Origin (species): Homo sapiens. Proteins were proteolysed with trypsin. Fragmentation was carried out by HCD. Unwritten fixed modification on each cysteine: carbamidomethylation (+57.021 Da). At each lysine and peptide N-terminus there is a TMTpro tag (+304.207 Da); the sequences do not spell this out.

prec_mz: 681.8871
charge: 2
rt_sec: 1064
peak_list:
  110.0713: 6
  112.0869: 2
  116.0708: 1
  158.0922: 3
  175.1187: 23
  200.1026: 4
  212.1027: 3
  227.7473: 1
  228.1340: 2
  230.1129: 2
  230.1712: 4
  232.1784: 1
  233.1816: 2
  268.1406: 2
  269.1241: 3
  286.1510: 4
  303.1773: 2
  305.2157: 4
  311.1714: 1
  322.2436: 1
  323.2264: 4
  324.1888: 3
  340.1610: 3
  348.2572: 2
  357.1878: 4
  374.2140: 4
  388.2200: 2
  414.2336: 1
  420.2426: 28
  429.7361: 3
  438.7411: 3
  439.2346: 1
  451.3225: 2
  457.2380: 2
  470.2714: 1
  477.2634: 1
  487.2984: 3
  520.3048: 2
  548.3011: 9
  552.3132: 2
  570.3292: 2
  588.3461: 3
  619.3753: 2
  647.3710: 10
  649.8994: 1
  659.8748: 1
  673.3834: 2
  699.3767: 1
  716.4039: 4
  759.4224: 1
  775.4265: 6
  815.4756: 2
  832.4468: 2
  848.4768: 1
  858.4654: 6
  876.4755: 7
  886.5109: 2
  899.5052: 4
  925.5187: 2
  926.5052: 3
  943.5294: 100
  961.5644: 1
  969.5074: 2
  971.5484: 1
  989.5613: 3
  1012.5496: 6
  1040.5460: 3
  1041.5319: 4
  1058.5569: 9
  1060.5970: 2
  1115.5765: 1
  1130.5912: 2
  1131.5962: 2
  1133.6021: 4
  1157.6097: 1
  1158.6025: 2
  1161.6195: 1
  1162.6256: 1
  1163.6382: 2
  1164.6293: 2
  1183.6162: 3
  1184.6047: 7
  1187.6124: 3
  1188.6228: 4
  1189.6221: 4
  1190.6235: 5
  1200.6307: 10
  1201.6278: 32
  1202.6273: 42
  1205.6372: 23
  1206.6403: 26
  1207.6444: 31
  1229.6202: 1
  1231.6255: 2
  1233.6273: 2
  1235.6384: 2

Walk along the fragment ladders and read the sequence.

Converting the precursor at m/z 681.8871 (2+) to neutral mass gives 1361.760 Da.

y ladder, starting at 19.018 for water plus a proton, read from the C-terminus:
y1 175.1187: +156.1009 = R
y2 303.1773: +128.0586 = Q
y3 374.2140: +71.0367 = A
y4 487.2984: +113.0844 = L/I
y5 588.3461: +101.0477 = T
y6 716.4039: +128.0578 = Q
y7 815.4756: +99.0717 = V
y8 886.5109: +71.0353 = A
y9 943.5294: +57.0185 = G
The whole peptide (MH+) lies 419.24 above the last y ion, matching tentatively D, after taking off the terminal +304.21

Stepping through the b ions from the N-terminus, beginning from a proton (1.007):
b1 420.2426: +419.2353 = tentatively D, after taking off the terminal +304.21
b2 477.2634: +57.0208 = G
b3 548.3011: +71.0377 = A
b4 647.3710: +99.0699 = V
b5 775.4265: +128.0555 = Q
b6 876.4755: +101.0490 = T
b7 989.5613: +113.0858 = L/I
b8 1060.5970: +71.0357 = A
Going from the last b ion to the whole peptide (MH+ minus water): 284.16 = a gap consistent with Q + R

These singly charged ions give only part of the sequence: [419.2353]GAVQTLAQR. I and L are not distinguished.

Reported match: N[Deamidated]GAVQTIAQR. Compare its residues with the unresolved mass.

[TMTpro]-N[Deamidated] accounts for the 419.2353 gap (calc. 419.234).
The whole peptide comes to 1361.759 Da, against 1361.760 measured.

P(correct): 99%
Labelled peaks:
175.1187 → y1
303.1773 → y2
374.2140 → y3
487.2984 → y4
588.3461 → y5
716.4039 → y6
815.4756 → y7
886.5109 → y8
943.5294 → y9
420.2426 → b1
477.2634 → b2
548.3011 → b3
647.3710 → b4
775.4265 → b5
876.4755 → b6
989.5613 → b7
1060.5970 → b8
158.0922 → y1-NH3
286.1510 → y2-NH3
357.1878 → y3-NH3
470.2714 → y4-NH3
570.3292 → y5-H2O
699.3767 → y6-NH3
925.5187 → y9-H2O
926.5052 → y9-NH3
858.4654 → b6-H2O
971.5484 → b7-H2O
520.3048 → a3
619.3753 → a4
848.4768 → a6
961.5644 → a7
200.1026 → int(AQ)
212.1027 → int(QT-H2O)
228.1340 → int(VQ)
230.1129 → int(QT)
414.2336 → int(QTIA)
112.0869 → Imm-R-NH3
305.2157 → tag ion